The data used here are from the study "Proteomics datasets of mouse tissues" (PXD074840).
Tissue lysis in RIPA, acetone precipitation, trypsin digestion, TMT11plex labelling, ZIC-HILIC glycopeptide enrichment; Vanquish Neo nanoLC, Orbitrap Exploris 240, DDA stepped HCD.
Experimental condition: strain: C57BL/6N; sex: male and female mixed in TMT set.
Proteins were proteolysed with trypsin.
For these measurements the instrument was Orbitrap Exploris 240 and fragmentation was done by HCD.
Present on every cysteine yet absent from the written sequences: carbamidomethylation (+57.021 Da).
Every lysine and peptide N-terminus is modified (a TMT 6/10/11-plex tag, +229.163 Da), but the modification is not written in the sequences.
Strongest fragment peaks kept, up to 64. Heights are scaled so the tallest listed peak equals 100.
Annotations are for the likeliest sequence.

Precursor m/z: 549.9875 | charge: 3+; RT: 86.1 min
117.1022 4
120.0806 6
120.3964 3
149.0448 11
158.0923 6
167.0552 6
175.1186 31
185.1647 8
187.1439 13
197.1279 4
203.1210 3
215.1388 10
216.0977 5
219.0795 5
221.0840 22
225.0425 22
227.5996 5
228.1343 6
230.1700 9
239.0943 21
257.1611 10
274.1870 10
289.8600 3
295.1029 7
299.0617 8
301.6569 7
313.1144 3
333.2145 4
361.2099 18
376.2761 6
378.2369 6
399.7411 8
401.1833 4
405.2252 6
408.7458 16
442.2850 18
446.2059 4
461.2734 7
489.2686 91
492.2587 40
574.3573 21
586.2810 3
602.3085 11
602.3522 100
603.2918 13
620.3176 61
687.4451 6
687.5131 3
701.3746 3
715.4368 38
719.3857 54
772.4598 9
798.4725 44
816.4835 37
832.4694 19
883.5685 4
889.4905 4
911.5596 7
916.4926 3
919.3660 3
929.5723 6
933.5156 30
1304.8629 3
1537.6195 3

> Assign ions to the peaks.
ion	m/z
y1	175.12
y2	274.19
y3	405.23
y4	492.26
y5	620.32
y6	719.39
y7	832.47
y8	933.52
b1	361.21
b2	489.27
b3	602.35
b4	715.44
b5	816.48
b6	929.57
y1-NH3	158.09
y2-NH3	257.16
y5-H2O	602.31
y5-NH3	603.29
y5-H2O^2	301.66
y6-H2O	701.37
y8-NH3	916.49
b5-H2O	798.47
b6-H2O	911.56
a1	333.21
a2	461.27
a3	574.36
a4	687.45
int. LT-CO	187.14
int. LT-H2O	197.13
int. LT	215.14
int. QS	216.10
int. SM	219.08
int. VQ	228.13
int. VQSM	446.21
tag ion	230.17

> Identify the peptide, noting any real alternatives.
MQLLTLVQSMVR (prob. 0.99)

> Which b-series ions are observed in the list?
b1, b2, b3, b4, b5 and b6.

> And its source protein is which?
GTPase IMAP family member 4 (Gimap4, Q99JY3), residues 203 to 214.

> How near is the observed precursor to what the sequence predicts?
Referenced to the computed m/z of 549.9878, the error is -0.5 ppm.

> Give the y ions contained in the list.
y1, y2, y3, y4, y5, y6, y7 and y8.